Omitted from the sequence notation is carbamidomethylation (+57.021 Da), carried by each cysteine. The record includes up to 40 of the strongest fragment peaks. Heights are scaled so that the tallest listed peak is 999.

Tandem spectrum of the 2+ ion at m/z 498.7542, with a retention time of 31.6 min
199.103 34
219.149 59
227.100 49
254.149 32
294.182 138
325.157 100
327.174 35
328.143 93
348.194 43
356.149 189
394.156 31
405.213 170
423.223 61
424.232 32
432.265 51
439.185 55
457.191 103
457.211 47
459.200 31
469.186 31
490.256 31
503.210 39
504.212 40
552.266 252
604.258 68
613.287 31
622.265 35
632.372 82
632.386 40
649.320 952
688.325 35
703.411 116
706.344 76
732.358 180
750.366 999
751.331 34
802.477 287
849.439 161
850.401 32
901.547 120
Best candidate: FVTPEEFK [almost certain, 99%]
Mods: none
Formula: C48H69N9O14
Theoretical neutral mass: 995.4964 Da
Precursor error: -2.6 ppm
Bond coverage: 7 of 7
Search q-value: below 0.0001
Protein: Lipoyl synthase (lipA, B8GW82)
Measured neutral mass: 995.494 Da
Explained peaks:
199.103 34 ?
219.149 59 a2
227.100 49 ?
254.149 32 ?
294.182 138 y2
325.157 100 ?
327.174 35 ?
328.143 93 ?
348.194 43 b3
356.149 189 ?
394.156 31 ?
405.213 170 y3-H2O
423.223 61 y3
424.232 32 ?
432.265 51 ?
439.185 55 ?
457.191 103 int TPEE
457.211 47 ?
459.200 31 ?
469.186 31 ?
490.256 31 ?
503.210 39 ?
504.212 40 ?
552.266 252 y4
604.258 68 ?
613.287 31 ?
622.265 35 ?
632.372 82 ?
632.386 40 ?
649.320 952 y5
688.325 35 ?
703.411 116 ?
706.344 76 ?
732.358 180 y6-H2O
750.366 999 y6
751.331 34 ?
802.477 287 ?
849.439 161 y7
850.401 32 b7
901.547 120 ?

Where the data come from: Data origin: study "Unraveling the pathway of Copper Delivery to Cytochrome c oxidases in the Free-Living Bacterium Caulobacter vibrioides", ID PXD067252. The material is from Caulobacter vibrioides NA1000. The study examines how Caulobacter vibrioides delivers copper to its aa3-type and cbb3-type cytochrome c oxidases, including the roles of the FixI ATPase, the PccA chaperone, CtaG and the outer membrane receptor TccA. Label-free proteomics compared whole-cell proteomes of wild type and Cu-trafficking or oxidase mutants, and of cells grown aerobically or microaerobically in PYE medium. Protease for the digest: trypsin. The instrument used was timsTOF Pro.